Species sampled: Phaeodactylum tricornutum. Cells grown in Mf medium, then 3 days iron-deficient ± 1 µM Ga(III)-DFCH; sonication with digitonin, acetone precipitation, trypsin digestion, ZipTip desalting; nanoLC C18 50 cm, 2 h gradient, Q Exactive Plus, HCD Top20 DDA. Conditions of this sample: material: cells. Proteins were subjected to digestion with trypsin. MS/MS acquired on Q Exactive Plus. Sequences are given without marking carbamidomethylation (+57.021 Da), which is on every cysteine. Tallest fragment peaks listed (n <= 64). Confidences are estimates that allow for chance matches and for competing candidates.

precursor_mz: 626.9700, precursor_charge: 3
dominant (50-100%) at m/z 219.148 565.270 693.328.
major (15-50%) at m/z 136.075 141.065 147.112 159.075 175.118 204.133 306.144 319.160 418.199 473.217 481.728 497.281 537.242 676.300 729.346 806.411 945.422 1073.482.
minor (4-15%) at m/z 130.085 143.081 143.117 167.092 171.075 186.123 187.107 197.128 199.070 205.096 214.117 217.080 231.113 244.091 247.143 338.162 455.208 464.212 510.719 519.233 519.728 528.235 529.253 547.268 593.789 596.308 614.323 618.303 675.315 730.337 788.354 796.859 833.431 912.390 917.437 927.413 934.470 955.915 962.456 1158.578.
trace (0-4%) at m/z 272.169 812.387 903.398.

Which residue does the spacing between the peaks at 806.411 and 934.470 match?
The difference is 128.059, which corresponds to glutamine (Q), residue mass 128.059.

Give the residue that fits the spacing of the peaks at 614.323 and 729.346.
Observed difference: 115.023. Matching residue: aspartate (D). Residue mass: 115.027.

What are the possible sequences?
{"EKRAEDTDQIQFGGER": "99%"}

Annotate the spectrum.
y6+ 693.328, y5+ 565.270, y4+ 418.199, y6-NH3+ 676.300, b8+ 945.422, b9+ 1073.482, y1+ 175.118, y7+ 806.411, b8++ 473.217, b6+ 729.346, b9++ 537.242, b8-H2O+ 927.413, b8-H2O++ 464.212, b9-H2O++ 528.235, y6-H2O+ 675.315, y6-H2O++ 338.162, int(DQ) 244.091, int(FG) 205.096, y8+ 934.470, int(DT) 217.080, b5+ 614.323, int(DT-H2O) 199.070, b10++ 593.789, b5-H2O+ 596.308, y8-NH3+ 917.437, b7-H2O+ 812.387

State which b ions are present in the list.
b5, b6, b8, b9 and b10.

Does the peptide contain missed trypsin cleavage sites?
Yes, 2: after K2 and R3.